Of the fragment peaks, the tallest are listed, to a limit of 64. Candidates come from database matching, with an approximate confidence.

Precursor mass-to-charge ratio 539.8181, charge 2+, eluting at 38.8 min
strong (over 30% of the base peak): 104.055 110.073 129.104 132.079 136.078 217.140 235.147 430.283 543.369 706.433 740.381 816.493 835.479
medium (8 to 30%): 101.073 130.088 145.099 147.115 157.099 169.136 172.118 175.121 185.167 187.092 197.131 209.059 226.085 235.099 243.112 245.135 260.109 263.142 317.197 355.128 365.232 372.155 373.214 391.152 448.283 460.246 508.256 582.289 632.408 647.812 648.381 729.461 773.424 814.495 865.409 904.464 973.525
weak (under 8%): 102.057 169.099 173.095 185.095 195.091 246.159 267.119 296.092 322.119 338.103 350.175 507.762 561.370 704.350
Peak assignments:
m/z 147.115: y1 +K
m/z 448.283: y4 +TTV
m/z 561.370: y5 +L
m/z 632.408: y6 +A
m/z 729.461: y7 +P
m/z 365.232: y7^2
m/z 816.493: y8 +S
m/z 263.142: b2 +YV
m/z 350.175: b3 +S
m/z 129.104: y1-18
m/z 130.088: y1-17
m/z 245.135: b2-18
m/z 235.147: a2
m/z 136.078: imm Y
Candidate: YVSPALTTVK, secure
Modifications: none
Molecular formula: C50H83N11O15
Calculated monoisotopic mass: 1077.6070 Da
Bond coverage: 6 of 9
Source protein: LacI family transcriptional regulator (CKN69_06405, A0A2R8A2T3)
Protein's organism: Carnobacterium divergens
Order taken from the database: Y1-V2, T7-V9

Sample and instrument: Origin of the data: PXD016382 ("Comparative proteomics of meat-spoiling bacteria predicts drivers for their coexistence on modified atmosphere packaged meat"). Conditions of this sample: material: bacterial cells; medium: meat simulation medium; time: exponential growth phase. Digestion: trypsin. The spectra come from Q Exactive HF-X, and fragmentation was by HCD.